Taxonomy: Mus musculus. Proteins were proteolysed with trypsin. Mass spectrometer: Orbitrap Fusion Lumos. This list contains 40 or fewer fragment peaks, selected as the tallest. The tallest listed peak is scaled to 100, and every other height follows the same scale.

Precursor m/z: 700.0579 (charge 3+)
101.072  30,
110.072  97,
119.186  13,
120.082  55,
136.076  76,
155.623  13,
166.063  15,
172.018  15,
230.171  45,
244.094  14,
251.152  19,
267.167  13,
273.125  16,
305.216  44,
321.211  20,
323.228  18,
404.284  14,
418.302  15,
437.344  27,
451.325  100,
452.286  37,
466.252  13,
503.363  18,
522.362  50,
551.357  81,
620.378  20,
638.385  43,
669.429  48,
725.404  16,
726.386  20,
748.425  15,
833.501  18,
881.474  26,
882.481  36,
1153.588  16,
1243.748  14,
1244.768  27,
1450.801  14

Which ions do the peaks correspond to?
y_1 at 451.33, y_2 at 522.36, y_3 at 669.43, b_1 at 452.29, b_2 at 551.36, b_3 at 638.39, b_5 at 881.47, b_8 at 1153.59, b_3-H2O at 620.38, b_4-H2O at 748.43, int QD at 244.09, immonium Q at 101.07, immonium F at 120.08, immonium Y at 136.08, tag ion at 305.22

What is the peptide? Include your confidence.
(tmtpro)-FVSQDTGNLYFAK(tmtpro) [very high]

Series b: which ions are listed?
b1, b2, b3, b5 and b8.

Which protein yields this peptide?
Contactin-6 (Cntn6, Q9JMB8), residues 173 to 185.

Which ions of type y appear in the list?
y1, y2 and y3.

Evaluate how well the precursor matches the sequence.
We calculate m/z 700.0537, so the error is +6.0 ppm.